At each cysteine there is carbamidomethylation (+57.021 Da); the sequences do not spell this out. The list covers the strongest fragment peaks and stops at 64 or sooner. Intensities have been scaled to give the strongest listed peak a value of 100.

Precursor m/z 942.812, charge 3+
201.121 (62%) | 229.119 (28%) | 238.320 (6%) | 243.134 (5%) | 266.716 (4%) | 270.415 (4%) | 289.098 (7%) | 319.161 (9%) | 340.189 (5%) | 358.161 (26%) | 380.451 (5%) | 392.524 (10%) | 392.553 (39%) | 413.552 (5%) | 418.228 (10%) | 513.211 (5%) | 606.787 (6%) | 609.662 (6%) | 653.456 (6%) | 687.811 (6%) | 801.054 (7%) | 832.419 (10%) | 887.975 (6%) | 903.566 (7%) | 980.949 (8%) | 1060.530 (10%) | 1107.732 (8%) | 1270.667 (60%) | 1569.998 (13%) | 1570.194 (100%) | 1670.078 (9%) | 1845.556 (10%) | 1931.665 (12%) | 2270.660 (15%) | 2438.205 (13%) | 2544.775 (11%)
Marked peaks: a2 (201.121), b2 (229.119), y3 (319.161), PIE internal (340.189), b3 (358.161), y4 (418.228), y7 (832.419), y9 (1060.530), y11 (1270.667)
Peptide: DLELECQIQADLKPIEVVWEVDGK (prob. 0.90)
PTMs: only the fixed ones; Elemental formula: C125H200N30O42S; Calculated monoisotopic mass: 2825.4157 Da; Bonds covered: 7 of 23; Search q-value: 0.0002; Measured neutral mass: 2825.414 Da; Residues the ladder does not order: D1-L2, L4-K13, P14-I15, E16-V17, V18-E20, D22-K24

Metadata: Derived from Schistosoma mansoni. Sample details: material: esophageal fragment; time: adult, 45 days after mouse infection. Cleavage enzyme: trypsin.